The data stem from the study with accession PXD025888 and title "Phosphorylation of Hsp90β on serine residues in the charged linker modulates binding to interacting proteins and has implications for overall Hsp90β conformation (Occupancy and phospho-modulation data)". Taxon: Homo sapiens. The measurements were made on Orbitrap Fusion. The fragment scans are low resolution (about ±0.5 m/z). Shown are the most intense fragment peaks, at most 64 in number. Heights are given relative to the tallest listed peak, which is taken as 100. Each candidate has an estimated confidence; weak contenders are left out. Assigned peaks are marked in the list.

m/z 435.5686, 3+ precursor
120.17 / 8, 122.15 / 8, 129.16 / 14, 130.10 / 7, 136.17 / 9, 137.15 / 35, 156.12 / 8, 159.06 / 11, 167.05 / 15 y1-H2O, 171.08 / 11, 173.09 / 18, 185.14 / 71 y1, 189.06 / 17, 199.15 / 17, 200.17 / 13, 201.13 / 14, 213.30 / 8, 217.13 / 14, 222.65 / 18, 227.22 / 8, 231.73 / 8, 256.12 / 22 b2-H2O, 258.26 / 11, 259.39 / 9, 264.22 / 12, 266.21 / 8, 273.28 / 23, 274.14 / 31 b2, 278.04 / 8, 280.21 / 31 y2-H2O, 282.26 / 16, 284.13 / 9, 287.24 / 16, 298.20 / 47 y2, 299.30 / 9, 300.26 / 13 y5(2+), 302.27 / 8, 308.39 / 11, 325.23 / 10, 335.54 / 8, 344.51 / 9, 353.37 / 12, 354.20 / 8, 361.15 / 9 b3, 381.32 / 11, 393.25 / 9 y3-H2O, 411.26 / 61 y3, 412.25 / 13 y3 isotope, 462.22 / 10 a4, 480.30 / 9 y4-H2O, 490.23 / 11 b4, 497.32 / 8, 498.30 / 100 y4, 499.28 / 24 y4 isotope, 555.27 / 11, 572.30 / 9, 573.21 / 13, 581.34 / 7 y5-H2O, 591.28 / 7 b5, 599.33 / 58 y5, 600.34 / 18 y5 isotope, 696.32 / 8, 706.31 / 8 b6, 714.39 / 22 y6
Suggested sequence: HK[Label:13C(6)15N(2)]SETDTSLIR[Label:13C(6)15N(4)] - 0.99
Mods: a heavy SILAC label on K2 and a heavy SILAC label on R11
Chemical formula: C41[13C]12H91N11[15N]6O20
Precursor error: -0.9 ppm
Bond coverage: 9 of 10
Source protein: T-complex protein 1 subunit zeta (CCT6A, P40227)
Species: Homo sapiens
Observed mass: 1303.684 Da